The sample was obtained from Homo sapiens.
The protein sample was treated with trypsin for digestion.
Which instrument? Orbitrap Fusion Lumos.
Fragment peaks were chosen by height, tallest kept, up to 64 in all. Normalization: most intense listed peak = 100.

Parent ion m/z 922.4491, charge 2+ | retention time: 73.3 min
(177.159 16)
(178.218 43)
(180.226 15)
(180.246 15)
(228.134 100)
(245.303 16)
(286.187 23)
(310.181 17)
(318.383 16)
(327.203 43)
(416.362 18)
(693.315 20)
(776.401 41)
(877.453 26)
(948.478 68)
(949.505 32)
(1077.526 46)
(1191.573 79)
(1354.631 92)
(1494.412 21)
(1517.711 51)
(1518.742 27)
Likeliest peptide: INVYYNEATGGNYVPR[+14.0157] (prob. 0.85); anything else (prob. 0.15)
Molecular formula: C83H122N22O26 | Explained intensity: 71% | From protein: Tubulin beta-4A chain (TUBB4A, P04350) | Protein positions: 47-62 | Protein's organism: Homo sapiens | Observed mass: 1842.884 Da
Peaks accounted for: [(228.134, "b2"), (286.187, "y2"), (310.181, "b3-NH3"), (327.203, "b3"), (776.401, "y7"), (877.453, "y8"), (948.478, "y9"), (1077.526, "y10"), (1191.573, "y11"), (1354.631, "y12"), (1517.711, "y13")]